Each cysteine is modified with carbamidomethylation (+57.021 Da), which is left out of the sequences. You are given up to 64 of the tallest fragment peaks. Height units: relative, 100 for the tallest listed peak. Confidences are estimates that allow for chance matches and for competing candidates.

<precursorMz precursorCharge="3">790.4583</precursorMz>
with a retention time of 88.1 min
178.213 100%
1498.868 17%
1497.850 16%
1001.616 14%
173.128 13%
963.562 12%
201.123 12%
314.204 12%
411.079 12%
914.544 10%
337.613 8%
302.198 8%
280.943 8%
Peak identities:
- y8, 1001.616
- y13, 1497.850
- b2 +TV, 201.123
- b3 +L, 314.204
- a2, 173.128
Possible identities:
  TVLMVAEKPSLAQSIAK(+114.04)ILSR | tentative
Observed mass: 2368.353 Da

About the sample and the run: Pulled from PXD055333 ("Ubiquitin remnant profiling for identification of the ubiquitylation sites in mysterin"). The biological source of the sample is Homo sapiens. Sample details: strain: HEK293T; material: cells; genotype: mysterin ATPase mutant (K2426A/K2775A) overexpression; extract: K-ε-GG ubiquitin remnant peptide enrichment. The proteins underwent trypsin digestion. Note that the data were acquired on Orbitrap Fusion Lumos with HCD fragmentation.